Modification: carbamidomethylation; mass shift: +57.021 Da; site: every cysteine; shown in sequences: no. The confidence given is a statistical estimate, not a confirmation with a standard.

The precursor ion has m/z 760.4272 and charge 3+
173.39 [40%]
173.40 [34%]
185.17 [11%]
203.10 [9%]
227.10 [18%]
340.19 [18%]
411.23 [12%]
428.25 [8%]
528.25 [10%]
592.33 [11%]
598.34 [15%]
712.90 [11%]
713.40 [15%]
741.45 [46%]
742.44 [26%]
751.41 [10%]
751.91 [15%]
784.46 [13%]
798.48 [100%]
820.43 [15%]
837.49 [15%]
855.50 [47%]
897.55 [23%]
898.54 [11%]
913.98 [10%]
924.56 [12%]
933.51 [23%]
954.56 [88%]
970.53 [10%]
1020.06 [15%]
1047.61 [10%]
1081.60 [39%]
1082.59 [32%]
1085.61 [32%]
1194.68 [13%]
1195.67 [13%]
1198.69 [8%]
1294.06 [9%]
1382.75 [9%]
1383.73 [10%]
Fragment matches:
741.45	y7
798.48	y8
897.55	y9
954.56	y10
1085.61	y11
1198.69	y12
712.90	y14++
428.25	b5
784.46	b9
855.50	b10
1081.60	b12
1194.68	b13
1382.75	b15
837.49	b10-H2O
185.17	a2
227.10	int. PE
340.19	int. PEI
411.23	int. LAPE
528.25	int. PEIMG
713.40	y14++ isotope
Likeliest peptide: IVGSAVSGLAPEIMGVGPIEAIAK, fairly confident, 90%
Precursor error: -0.4 ppm; From protein: Beta-ketoadipyl-CoA thiolase (pcaF2, A0A0D8FSY7); Position in protein: 269-292; Species: Ferrimicrobium acidiphilum; Observed mass: 2278.260 Da; Residues the ladder does not order: I1-A5, V6-L9, P11-E12, P18-K24

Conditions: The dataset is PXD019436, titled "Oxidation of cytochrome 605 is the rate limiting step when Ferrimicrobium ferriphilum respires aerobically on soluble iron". Sample: Ferrimicrobium acidiphilum DSM 19497. Sample details: run type: fraction series; strain: DSM 19497; material: cells; fraction: basic reverse phase fraction 01. enzyme=trypsin. Spectra from Orbitrap Fusion, fragmentation method HCD.